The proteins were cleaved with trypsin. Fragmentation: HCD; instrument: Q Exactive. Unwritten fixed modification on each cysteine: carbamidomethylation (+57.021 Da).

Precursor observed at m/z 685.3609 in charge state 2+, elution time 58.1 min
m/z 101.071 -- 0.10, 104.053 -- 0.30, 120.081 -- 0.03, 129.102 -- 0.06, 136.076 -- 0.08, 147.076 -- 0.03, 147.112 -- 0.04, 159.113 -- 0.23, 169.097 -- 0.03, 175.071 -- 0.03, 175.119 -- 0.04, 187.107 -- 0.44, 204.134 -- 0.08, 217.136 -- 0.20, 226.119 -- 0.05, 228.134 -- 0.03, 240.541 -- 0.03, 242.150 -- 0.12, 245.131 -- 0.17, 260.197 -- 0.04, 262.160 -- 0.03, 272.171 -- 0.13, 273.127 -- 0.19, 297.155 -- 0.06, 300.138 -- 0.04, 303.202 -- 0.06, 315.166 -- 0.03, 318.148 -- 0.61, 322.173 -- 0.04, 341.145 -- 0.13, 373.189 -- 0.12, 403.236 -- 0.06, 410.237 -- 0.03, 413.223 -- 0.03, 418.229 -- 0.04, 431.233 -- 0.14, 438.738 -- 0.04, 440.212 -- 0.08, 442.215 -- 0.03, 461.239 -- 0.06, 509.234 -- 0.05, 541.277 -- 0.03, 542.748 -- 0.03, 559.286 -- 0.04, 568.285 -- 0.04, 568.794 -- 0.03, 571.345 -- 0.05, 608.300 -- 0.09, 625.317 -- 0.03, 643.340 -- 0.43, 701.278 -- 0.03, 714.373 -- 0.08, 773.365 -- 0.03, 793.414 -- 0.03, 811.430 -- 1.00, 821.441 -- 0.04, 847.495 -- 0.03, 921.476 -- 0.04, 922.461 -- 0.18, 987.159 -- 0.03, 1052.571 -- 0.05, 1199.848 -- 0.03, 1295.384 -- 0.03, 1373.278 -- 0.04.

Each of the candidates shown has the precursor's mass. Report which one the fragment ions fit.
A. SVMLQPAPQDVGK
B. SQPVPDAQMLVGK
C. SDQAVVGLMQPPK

Candidate A. Matched ions (b and y): 13 for A, 4 for B and 1 for C.

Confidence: confident, 99%
What each peak is: 101.071 = immonium Q; 104.053 = immonium M; 129.102 = y1-H2O; 147.112 = y1; 159.113 = a2; 169.097 = b2-H2O; 187.107 = b2; 204.134 = y2; 217.136 = internal ML-CO; 226.119 = internal QP; 242.150 = internal LQ; 245.131 = internal ML; 297.155 = internal QPA; 300.138 = b3-H2O; 303.202 = y3; 318.148 = b3; 322.173 = y6²⁺; 341.145 = internal PQD; 373.189 = internal MLQ; 403.236 = a4; 410.237 = internal LQPA; 413.223 = b4-H2O; 418.229 = y4; 431.233 = b4; 440.212 = internal PQDV; 461.239 = y9-H2O²⁺; 509.234 = internal PAPQD; 541.277 = b5-H2O; 559.286 = b5; 608.300 = internal PAPQDV; 643.340 = y6; 714.373 = y7; 793.414 = y8-H2O; 811.430 = y8; 921.476 = y9-H2O; 922.461 = y9-NH3; 1052.571 = y10